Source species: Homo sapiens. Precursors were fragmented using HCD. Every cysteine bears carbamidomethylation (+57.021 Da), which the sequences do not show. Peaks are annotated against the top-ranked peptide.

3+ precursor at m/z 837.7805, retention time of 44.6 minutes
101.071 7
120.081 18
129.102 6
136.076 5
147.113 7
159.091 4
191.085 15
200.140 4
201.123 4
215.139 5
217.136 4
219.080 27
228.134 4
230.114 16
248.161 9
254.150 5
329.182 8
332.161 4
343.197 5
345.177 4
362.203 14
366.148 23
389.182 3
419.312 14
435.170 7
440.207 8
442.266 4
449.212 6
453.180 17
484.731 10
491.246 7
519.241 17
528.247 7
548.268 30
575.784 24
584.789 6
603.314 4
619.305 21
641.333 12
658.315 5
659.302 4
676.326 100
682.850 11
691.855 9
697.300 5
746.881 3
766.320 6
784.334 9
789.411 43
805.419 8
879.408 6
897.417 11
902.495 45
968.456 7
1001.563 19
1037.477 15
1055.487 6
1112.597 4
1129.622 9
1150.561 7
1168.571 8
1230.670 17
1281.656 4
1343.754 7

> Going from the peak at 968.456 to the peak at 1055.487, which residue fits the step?
A gap of 87.031 fits serine (S), residue mass 87.032.

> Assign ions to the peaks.
- 147.113: y1
- 248.161: y2
- 362.203: y3
- 491.246: y4
- 548.268: y5
- 619.305: y6
- 676.326: y7
- 789.411: y8
- 902.495: y9
- 1001.563: y10
- 1129.622: y11
- 1230.670: y12
- 1343.754: y13
- 219.080: b2
- 366.148: b3
- 453.180: b4
- 697.300: b6
- 784.334: b7
- 897.417: b8
- 968.456: b9
- 1055.487: b10
- 1168.571: b11
- 1281.656: b12
- 129.102: y1-H2O
- 345.177: y3-NH3
- 658.315: y7-H2O
- 659.302: y7-NH3
- 1112.597: y11-NH3
- 389.182: b4-CH4SO
- 435.170: b4-H2O
- 766.320: b7-H2O
- 879.408: b8-H2O
- 1037.477: b10-H2O
- 1150.561: b11-H2O
- 191.085: a2
- 200.140: internal QV-CO
- 201.123: internal SI
- 215.139: internal LT
- 228.134: internal QV
- 230.114: internal TQ
- 329.182: internal TQV
- 332.161: internal FSP
- 343.197: internal LTQ
- 442.266: internal LTQV
- 603.314: internal PFSIAS
- 101.071: Imm-Q
- 120.081: Imm-F

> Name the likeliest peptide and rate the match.
M[+15.9949]AFSPFSIASLLTQVLLGAGENTK [99%]

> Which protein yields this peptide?
Plasma protease C1 inhibitor (SERPING1, P05155), residues 167 to 190.

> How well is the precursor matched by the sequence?
The mass error is +4.2 ppm, as the calculated m/z is 837.7770.

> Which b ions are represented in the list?
b2, b3, b4, b6, b7, b8, b9, b10, b11 and b12.

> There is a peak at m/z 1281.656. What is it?
The peak at m/z 1281.656 is b12: the first 12 residues (MAFSPFSIASLL), charge 1+.